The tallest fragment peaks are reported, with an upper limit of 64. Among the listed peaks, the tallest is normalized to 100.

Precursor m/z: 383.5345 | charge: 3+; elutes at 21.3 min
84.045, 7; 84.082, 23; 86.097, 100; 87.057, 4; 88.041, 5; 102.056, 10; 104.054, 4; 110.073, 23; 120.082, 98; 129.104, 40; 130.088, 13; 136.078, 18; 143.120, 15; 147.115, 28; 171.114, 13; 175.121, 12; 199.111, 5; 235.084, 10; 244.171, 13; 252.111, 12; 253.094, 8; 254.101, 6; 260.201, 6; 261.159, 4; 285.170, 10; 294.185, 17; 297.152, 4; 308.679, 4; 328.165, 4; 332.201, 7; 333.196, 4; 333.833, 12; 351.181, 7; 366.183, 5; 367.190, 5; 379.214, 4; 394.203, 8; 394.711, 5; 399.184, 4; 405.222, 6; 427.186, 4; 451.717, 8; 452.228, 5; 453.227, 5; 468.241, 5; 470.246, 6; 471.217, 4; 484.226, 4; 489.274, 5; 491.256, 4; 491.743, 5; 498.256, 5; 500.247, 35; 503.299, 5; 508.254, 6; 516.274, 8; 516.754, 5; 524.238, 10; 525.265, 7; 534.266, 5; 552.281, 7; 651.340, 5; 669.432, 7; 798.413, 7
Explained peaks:
ion	m/z
imm. E-18	84.045
imm. K-17	84.082
imm. N	87.057
imm. E	102.056
imm. H	110.073
imm. F	120.082
y1-18	129.104
y1-17	130.088
y1	147.115
y2	294.185
b3	351.181
NHF internal	399.184
y3-18	405.222
y7^2	468.241
b4	498.256
y8-17^2	516.754
y8^2	525.265
y4-18	534.266
y4	552.281
y5	651.340
y6	798.413
Suggested sequence: VNHFVEEFK (prob. 99%)
Precursor error: +13.4 ppm
Matched intensity: 44%
Cleavages seen: 7 of 8
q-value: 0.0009
Observed mass: 1147.582 Da
Stretches of unproven order: none

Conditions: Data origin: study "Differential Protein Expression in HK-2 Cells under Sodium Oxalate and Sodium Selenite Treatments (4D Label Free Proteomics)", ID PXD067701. organism=Homo sapiens. Experimental condition: strain: HK-2; material: cells. The enzyme used for digestion was trypsin. MS2 spectra: HCD, acquired on Q Exactive.